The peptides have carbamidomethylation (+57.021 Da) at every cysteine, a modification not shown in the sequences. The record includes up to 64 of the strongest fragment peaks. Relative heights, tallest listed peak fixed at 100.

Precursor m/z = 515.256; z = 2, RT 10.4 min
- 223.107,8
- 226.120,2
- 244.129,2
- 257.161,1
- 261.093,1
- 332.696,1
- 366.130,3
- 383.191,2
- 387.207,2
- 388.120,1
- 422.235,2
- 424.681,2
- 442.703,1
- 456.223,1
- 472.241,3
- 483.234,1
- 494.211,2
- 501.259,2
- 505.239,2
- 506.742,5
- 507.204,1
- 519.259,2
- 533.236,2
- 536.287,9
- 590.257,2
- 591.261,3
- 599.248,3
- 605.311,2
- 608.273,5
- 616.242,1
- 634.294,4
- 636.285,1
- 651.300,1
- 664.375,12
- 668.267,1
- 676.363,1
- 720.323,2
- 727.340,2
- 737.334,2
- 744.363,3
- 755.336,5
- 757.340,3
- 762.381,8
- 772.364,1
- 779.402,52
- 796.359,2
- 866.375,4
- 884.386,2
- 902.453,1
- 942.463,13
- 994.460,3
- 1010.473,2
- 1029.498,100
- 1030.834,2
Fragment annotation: y3 +FQK at 422.235, y4 +N at 536.287, y5 +K at 664.375, y5²⁺ at 332.696, y6 +D at 779.402, y7 +Y at 942.463, b3 +SYD at 366.130, b5 +KN at 608.273, b6 +F at 755.336, y2-H2O at 257.161, y4-NH3 at 519.259, y6-NH3 at 762.381, b5-H2O at 590.257, b6-H2O at 737.334, b7-NH3 at 866.375, a2 at 223.107, a6 at 727.340, prec-NH3²⁺ at 506.742, prec at 1029.498, int. DK at 244.129, int. DKNF at 505.239
Best candidate: SYDKNFQK
How sure: very high
Other possibilities: none in contention
Modified residues: none; Chemical formula: C46H68N12O15; Theoretical neutral mass: 1028.4927 Da; Matched intensity: 79%; Cleavages seen: 6 of 7; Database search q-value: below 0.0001; Measured neutral mass: 1028.497 Da; Residues the ladder does not order: Q7-K8

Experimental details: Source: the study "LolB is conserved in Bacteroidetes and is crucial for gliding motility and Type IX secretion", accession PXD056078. The sample was sourced from Flavobacterium johnsoniae. Protease: trypsin. Note that the instrument was timsTOF Pro.